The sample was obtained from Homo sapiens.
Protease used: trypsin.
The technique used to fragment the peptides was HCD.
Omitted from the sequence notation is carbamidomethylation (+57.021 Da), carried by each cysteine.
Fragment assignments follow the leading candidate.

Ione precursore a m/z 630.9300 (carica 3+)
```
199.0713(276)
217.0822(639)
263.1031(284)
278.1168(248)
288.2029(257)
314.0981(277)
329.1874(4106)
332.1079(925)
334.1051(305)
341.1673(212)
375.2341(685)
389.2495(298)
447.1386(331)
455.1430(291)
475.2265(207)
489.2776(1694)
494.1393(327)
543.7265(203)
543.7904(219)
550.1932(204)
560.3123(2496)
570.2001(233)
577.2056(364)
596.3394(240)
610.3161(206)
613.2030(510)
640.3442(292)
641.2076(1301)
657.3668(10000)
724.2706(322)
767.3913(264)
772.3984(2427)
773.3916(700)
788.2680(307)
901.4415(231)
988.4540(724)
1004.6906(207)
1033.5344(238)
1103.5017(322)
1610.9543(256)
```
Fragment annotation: 288.2029 y2 +LR, 375.2341 y3 +S, 489.2776 y4 +N, 560.3123 y5 +A, 657.3668 y6 +P, 329.1874 y6++, 772.3984 y7 +D, 901.4415 y8 +E, 988.4540 y9 +S, 1103.5017 y10 +D, 334.1051 b3 +GEM[Oxidation], 494.1393 b4 +C, 641.2076 b5 +F, 788.2680 b6 +F, 640.3442 y6-NH3, 577.2056 b5-CH4SO, 724.2706 b6-CH4SO, 199.0713 internal-SE-H2O, 217.0822 internal-SE, 263.1031 internal-FD, 314.0981 internal-DSE-H2O, 332.1079 internal-DSE, 447.1386 internal-DSED, 455.1430 internal-M[Oxidation]CF, 570.2001 internal-CFFD
ID: GEM[Oxidation]CFFDSEDPANSLR
How sure: 0.99
Share of listed intensity explained: 87%
Bond coverage: 12 of 15
From protein: Integral membrane protein 2A (ITM2A, O43736)
Residues: 87-102
Protein's organism: Homo sapiens
Precursor neutral mass: 1889.768 Da
Residues whose order the peaks leave open: G1-M3, L15-R16